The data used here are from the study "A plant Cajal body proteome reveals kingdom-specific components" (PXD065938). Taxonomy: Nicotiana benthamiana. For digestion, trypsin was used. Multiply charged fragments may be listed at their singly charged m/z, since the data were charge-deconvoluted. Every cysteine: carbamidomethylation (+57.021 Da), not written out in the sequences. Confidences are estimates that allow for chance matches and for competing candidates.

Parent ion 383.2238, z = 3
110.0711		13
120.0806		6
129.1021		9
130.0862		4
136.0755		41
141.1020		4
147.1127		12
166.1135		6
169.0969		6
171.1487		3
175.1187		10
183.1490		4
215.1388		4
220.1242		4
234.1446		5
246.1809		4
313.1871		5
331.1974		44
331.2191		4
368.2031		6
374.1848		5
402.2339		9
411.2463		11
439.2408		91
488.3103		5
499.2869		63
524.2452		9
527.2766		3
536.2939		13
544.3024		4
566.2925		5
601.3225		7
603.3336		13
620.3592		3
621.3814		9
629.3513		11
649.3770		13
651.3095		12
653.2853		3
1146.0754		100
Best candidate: RPNAPLPAPSK
Match probability: 0.99
Alternatives: n/a
Modifications: none; Formula: C51H86N16O14; Backbone bonds with an ion: 8 of 10; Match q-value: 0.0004; Neutral mass: 1146.650 Da; Order not shown by the fragments: R1-N3
Fragment ions: y1-H2O 129.1021, y1-NH3 130.0862, internal AP-CO 141.1020, y1 147.1127, internal AP 169.0969, b4²⁺ 220.1242, y2 234.1446, y3-H2O 313.1871, y3 331.1974, b3 368.2031, y4 402.2339, a4 411.2463, b4 439.2408, y5 499.2869, b5 536.2939, a6 621.3814, b6 649.3770